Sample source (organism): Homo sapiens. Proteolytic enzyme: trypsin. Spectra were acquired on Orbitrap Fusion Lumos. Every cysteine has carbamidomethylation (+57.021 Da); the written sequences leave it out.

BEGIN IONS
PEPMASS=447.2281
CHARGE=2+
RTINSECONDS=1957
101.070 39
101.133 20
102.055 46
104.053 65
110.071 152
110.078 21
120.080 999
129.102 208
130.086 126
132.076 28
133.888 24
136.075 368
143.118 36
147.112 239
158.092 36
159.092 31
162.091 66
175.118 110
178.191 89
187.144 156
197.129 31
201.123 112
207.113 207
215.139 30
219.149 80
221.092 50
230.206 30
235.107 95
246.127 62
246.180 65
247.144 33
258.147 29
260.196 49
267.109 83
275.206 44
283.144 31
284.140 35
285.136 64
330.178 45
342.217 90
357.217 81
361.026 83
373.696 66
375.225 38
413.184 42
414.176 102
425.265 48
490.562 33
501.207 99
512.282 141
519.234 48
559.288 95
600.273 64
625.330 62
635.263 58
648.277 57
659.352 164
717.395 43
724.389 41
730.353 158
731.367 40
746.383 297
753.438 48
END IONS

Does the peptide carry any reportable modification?
No modifications to list.

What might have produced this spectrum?
FSFHEVK
Assignment confidence: very high, 99%
Other possibilities: -

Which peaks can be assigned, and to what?
147.112: y1, 246.180: y2, 375.225: y3, 512.282: y4, 659.352: y5, 330.178: y5²⁺, 746.383: y6, 373.696: y6²⁺, 235.107: b2, 519.234: b4, 648.277: b5, 129.102: y1-H2O, 130.086: y1-NH3, 357.217: y3-H2O, 207.113: a2, 267.109: int(HE), 285.136: int(FH), 414.176: int(FHE), 501.207: int(SFHE), 102.055: imm E, 110.071: imm H, 120.080: imm F

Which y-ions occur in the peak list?
y1, y2, y3, y4, y5 and y6.